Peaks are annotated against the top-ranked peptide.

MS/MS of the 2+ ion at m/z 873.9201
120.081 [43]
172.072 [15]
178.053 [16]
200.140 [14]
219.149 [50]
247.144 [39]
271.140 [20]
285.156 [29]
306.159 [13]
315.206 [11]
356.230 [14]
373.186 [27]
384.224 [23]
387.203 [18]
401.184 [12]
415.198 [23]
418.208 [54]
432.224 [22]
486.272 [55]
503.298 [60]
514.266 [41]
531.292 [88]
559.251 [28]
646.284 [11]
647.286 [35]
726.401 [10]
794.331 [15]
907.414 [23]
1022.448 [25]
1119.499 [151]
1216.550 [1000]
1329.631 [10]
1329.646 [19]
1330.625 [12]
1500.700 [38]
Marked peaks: 306.159 -> y2+ +MR; 794.331 -> y6+; 907.414 -> y7+ +I; 1022.448 -> y8+ +D; 1119.499 -> y9+ +P; 1216.550 -> y10+ +P; 1329.631 -> y11+ +L; 1500.700 -> y13+ +GN; 247.144 -> b2+ +FV; 418.208 -> b4+ +GN; 531.292 -> b5+ +L; 401.184 -> b4-NH3+; 514.266 -> b5-NH3+; 219.149 -> a2+; 503.298 -> a5+; 172.072 -> GN internal; 271.140 -> VGN internal; 285.156 -> GNL internal; 384.224 -> VGNL internal; 120.081 -> imm. F; 1330.625 -> y11+ isotope
Suggested sequence: FVGNLPPDITEEEMR (near certain, 99%)
Modifications: none | Error: -2.2 ppm | Explained intensity: 85% | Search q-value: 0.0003 | Protein's organism: Homo sapiens | Neutral mass: 1745.826 Da

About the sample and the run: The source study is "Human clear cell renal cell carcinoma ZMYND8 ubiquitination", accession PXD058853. Organism(s): Homo sapiens. Conditions of this sample: strain: HEK293T; material: cell lysate immunoprecipitate; genotype: overexpression of tagged ZMYND8, ubiquitin and SPOP. The peptides result from digestion with trypsin. What were the spectra measured on? LTQ Orbitrap Elite. Multiply charged fragments may be listed at their singly charged m/z, since the data were charge-deconvoluted.